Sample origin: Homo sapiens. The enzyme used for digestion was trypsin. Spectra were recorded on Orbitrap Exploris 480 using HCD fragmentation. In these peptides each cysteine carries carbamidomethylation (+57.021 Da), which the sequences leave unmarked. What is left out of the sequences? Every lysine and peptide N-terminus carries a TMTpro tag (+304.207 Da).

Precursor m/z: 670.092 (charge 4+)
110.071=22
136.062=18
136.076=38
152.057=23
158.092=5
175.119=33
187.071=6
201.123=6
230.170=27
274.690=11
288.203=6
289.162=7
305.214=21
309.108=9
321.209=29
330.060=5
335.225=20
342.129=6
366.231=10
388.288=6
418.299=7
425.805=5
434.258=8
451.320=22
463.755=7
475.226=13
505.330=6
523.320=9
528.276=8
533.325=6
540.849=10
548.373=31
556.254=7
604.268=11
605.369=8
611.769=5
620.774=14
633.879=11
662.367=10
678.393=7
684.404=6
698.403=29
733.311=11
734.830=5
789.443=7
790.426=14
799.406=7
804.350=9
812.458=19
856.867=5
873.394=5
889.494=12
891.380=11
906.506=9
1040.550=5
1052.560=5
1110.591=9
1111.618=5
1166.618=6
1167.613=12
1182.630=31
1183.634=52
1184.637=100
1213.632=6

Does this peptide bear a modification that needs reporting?
None to report.

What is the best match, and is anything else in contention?
LKTEEGEIDYSAEEGENR (prob. 99%)

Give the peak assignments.
imm. Y = 136.076 | y1-NH3 = 158.092 | y1 = 175.119 | y2 = 289.162 | intact tag = 305.214 | b1 = 418.299 | b2(2+) = 425.805 | y4 = 475.226 | b4(2+) = 540.849 | y5 = 604.268 | b5(2+) = 605.369 | b6(2+) = 633.879 | b7(2+) = 698.403 | y6 = 733.311 | y7 = 804.350 | b9(2+) = 812.458 | y8 = 891.380

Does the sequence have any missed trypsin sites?
1 (after K2).

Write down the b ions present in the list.
b1, b2, b4, b5, b6, b7 and b9.

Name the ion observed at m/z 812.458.
Assignment for m/z 812.458: b9(2+), i.e. the first 9 residues (LKTEEGEID), charge 2+.